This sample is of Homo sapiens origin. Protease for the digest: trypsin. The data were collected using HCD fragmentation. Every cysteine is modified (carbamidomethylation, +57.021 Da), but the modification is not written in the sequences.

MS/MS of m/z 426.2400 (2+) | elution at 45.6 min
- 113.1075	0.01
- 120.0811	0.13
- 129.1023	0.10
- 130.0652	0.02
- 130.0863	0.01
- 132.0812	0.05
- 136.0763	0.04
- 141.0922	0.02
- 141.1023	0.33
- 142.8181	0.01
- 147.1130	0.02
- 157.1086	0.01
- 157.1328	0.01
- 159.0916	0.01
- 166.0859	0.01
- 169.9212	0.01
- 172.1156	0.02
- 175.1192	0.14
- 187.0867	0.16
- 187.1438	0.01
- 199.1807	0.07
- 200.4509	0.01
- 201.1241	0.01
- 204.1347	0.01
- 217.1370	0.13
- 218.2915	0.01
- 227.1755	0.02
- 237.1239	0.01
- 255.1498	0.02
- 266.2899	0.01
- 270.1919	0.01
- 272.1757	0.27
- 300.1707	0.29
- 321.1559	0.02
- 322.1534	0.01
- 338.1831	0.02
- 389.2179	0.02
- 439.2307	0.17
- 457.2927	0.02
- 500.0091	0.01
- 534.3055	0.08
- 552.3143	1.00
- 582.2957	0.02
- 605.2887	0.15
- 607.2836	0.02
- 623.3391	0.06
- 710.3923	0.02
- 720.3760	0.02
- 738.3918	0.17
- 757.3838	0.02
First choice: LWLTYR, probability 45%; alternatively IWLTYR, probability 45%
Mass alone cannot separate the I and L versions.
Measured neutral mass: 850.465 Da
Fragment annotation for the first candidate:
m/z 175.1192: y1
m/z 338.1831: y2
m/z 439.2307: y3
m/z 552.3143: y4
m/z 738.3918: y5
m/z 300.1707: b2
m/z 157.1086: y1-H2O
m/z 321.1559: y2-NH3
m/z 534.3055: y4-H2O
m/z 272.1757: a2
m/z 136.0763: imm(Y)
m/z 159.0916: imm(W)